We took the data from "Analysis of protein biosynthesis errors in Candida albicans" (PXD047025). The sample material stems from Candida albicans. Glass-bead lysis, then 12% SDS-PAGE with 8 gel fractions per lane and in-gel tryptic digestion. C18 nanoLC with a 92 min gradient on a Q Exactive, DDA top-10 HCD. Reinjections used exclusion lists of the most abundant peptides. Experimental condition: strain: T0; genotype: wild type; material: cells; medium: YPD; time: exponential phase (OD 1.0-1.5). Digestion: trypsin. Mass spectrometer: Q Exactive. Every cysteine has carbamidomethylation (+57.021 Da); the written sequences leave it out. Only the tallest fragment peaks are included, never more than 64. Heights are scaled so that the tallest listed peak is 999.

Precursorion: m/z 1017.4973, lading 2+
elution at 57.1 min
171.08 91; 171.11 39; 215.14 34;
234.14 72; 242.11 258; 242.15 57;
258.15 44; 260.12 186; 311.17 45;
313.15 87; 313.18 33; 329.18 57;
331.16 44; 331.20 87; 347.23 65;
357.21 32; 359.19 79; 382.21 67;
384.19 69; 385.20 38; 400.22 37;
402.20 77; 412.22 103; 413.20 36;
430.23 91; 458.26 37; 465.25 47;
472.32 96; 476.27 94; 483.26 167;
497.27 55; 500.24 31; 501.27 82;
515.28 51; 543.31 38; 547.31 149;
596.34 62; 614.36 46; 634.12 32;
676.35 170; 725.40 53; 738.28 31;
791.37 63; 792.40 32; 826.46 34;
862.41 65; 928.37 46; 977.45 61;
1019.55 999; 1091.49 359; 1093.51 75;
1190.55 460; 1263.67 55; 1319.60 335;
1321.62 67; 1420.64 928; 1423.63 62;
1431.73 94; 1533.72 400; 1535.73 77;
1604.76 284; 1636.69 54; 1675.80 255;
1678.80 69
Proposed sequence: TSAVAALTEVNS[Formyl]ADEAELSK
Reliability: 90%
Modified residues: formylation on S12; Molecular formula: C84H140N22O36; Monoisotopic mass: 2032.9801 Da; Mass error: -0.0 ppm; Bond coverage: 16 of 19; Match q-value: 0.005
Labelled peaks:
ion	m/z
y2	234.14
y3	347.23
y4	476.27
y5	547.31
y6	676.35
y7	791.37
y8	862.41
y9	977.45
y10	1091.49
y11	1190.55
y12	1319.60
y13	1420.64
y14	1533.72
y15	1604.76
y16	1675.80
b3	260.12
b4	359.19
b5	430.23
b6	501.27
b7	614.36
y4-H2O	458.26
b2-H2O	171.08
b3-H2O	242.11
b5-H2O	412.22
b6-H2O	483.26
b7-H2O	596.34
a4	331.20
internal AV	171.11
internal LT	215.14
internal AVA	242.15
internal SAV	258.15
internal AVAA	313.18
internal SAVA	329.18
internal AALT	357.21